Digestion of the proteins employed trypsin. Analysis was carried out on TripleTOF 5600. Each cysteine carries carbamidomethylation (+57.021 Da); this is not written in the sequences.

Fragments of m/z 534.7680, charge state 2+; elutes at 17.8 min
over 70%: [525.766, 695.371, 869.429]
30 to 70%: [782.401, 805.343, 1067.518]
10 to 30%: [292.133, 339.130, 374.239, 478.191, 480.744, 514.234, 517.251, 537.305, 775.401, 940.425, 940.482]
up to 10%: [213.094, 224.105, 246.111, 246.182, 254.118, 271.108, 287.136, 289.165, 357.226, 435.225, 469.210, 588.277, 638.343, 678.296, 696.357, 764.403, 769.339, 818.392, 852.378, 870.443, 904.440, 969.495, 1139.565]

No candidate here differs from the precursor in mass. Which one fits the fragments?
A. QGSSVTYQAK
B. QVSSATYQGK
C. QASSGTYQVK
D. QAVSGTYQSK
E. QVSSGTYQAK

Selected: C, QASSGTYQVK. Matching b and y ions: 1 for A, 1 for B, 10 for C, 3 for D and 1 for E.

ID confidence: very high, 99%
Peaks accounted for: 246.182: y2, 287.136: b3, 374.239: y3, 435.225: y8^2, 514.234: b6-H2O, 525.766: precursor-H2O^2, 537.305: y4, 638.343: y5, 695.371: y6, 764.403: y7-H2O, 782.401: y7, 805.343: b8-H2O, 869.429: y8, 940.482: y9